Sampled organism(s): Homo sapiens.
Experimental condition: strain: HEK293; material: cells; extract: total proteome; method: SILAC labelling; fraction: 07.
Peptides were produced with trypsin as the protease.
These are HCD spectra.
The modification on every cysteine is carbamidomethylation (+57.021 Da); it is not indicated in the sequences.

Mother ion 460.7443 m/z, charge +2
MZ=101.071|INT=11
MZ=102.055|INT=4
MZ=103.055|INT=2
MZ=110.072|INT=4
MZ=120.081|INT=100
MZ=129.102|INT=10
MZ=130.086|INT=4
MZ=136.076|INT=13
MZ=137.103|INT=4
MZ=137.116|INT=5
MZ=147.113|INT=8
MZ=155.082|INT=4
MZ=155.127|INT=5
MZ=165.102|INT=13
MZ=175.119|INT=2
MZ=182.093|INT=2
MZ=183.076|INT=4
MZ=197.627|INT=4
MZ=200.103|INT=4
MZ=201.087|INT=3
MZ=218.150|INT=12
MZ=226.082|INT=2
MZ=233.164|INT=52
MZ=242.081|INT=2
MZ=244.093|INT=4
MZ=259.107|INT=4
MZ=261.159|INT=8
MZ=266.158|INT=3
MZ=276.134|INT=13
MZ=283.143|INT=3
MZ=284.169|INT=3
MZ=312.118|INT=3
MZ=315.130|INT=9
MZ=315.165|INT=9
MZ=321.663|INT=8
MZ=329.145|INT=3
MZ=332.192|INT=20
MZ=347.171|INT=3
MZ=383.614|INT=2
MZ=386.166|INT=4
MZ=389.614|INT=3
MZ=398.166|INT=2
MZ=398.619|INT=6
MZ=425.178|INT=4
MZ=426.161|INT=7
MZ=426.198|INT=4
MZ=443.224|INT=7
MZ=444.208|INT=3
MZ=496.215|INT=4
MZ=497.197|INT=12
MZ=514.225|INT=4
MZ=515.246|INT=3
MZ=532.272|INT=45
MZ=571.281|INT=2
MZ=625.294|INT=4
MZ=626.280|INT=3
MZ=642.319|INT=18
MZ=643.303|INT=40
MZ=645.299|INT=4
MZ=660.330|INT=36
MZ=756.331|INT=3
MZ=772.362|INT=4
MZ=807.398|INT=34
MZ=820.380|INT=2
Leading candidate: IFQAENAK [almost certain]
Formula: C41H65N11O13
Theoretical neutral mass: 919.4763 Da
Observed mass: 919.474 Da
Stretches of unproven order: A4-E5
Matched peaks: 147.113 (y1) | 218.150 (y2) | 332.192 (y3) | 532.272 (y5) | 660.330 (y6) | 807.398 (y7) | 261.159 (b2) | 129.102 (y1-H2O) | 130.086 (y1-NH3) | 315.165 (y3-NH3) | 444.208 (y4-NH3) | 515.246 (y5-NH3) | 642.319 (y6-H2O) | 643.303 (y6-NH3) | 321.663 (y6-H2O^2) | 443.224 (b4-NH3) | 571.281 (b5-H2O) | 233.164 (a2) | 183.076 (internal AE-H2O) | 200.103 (internal QA) | 201.087 (internal AE) | 226.082 (internal EN-H2O) | 244.093 (internal EN) | 276.134 (internal FQ) | 315.130 (internal AEN) | 329.145 (internal QAE) | 347.171 (internal FQA) | 386.166 (internal AENA) | 101.071 (immonium Q) | 102.055 (immonium E) | 120.081 (immonium F)